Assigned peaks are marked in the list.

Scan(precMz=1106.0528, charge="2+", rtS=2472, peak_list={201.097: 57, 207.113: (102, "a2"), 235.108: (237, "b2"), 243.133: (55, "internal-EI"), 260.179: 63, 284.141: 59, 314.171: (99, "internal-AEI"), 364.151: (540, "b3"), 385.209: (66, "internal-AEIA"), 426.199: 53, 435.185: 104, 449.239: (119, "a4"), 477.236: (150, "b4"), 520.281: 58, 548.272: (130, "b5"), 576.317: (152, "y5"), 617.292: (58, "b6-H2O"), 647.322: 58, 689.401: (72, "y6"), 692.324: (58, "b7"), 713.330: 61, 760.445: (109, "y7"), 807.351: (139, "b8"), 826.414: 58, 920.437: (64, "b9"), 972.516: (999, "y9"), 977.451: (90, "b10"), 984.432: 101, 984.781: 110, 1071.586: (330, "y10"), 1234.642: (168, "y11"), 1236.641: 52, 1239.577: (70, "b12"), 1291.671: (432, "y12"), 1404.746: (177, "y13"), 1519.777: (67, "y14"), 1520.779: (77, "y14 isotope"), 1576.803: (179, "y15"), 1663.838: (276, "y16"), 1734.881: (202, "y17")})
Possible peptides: {"YAEIASGDLGYVPDALGC[Carbamidomethyl]VLK": "99%"}
Modifications: carbamidomethylation on C18 | Error: -0.8 ppm | Share of listed intensity explained: 86% | Bond coverage: 14 of 20 | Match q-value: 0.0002 | Protein: UPF0253 protein YaeP (yaeP, P0A8K6) | Taxon: Escherichia coli | Stretches of unproven order: Y1-A2, P13-D14, G17-K21

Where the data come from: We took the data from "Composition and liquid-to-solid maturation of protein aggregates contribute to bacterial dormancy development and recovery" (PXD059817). Organism: Escherichia coli. Conditions of this sample: material: cells; extract: insoluble protein aggregates (detergent-washed pellet). Digest: trypsin. Spectra from Q Exactive HF.